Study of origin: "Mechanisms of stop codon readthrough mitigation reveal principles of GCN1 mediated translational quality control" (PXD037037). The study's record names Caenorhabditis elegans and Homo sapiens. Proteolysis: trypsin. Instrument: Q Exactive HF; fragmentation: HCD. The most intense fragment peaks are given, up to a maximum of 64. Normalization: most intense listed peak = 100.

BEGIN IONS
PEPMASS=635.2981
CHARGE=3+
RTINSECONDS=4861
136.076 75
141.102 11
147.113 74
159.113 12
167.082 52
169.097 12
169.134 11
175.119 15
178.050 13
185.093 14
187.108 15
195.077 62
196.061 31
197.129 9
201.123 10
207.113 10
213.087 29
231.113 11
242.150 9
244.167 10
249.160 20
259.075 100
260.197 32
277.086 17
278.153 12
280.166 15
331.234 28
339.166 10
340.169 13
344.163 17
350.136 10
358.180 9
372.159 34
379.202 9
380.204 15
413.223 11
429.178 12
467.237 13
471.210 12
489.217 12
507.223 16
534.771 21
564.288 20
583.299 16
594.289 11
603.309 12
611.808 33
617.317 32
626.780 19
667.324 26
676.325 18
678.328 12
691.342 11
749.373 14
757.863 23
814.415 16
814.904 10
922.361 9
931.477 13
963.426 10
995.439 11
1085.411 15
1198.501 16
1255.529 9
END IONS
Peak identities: 147.113 y(1), 260.197 y(2), 331.234 y(3), 931.477 y(9), 534.771 y(10)²⁺, 583.299 y(11)²⁺, 611.808 y(12)²⁺, 676.325 y(13)²⁺, 757.863 y(14)²⁺, 277.086 b(2), 667.324 y(13)-H2O²⁺, 213.087 b(2)-CH4SO, 259.075 b(2)-H2O, 372.159 b(3)-H2O, 242.150 int(AAV), 350.136 int(YEG), 136.076 immonium Y
Peptide call: EM[Oxidation]LYEGPHDDEAAVAIK (99%)
Elemental formula: C82H126N20O30S | Calculated mass: 1902.8669 Da | Mass error: +2.9 ppm | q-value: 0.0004 | Species: Caenorhabditis elegans | Measured neutral mass: 1902.872 Da | Specificity: one end was not made by the enzyme